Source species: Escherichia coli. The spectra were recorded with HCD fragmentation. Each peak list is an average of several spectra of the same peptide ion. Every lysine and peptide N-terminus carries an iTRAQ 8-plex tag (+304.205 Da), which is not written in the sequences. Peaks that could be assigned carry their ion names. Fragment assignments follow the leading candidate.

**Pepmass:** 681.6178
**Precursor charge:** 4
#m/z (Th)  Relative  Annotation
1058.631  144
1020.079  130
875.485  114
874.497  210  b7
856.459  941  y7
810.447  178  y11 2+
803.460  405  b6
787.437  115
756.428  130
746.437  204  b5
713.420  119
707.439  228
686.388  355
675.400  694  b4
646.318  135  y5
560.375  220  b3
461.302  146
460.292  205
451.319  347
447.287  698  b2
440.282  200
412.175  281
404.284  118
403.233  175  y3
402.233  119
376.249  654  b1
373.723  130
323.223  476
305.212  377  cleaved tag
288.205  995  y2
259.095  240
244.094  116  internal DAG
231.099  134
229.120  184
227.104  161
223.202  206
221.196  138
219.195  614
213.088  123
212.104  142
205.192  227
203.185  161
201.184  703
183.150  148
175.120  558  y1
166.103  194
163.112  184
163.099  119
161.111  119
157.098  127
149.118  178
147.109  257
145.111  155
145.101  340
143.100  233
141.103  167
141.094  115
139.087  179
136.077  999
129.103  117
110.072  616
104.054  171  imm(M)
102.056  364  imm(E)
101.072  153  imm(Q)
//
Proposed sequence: AALDAGATEAEMKPIQDDIR
Certainty: firm, 99%
Could also be: -
PTMs: only the fixed ones
Calculated monoisotopic mass: 2722.4421 Da
Intensity explained: 41%
Protein's organism: Escherichia coli
Residues whose order the peaks leave open: T8-E9, A10-K13, P14-I15, Q16-D17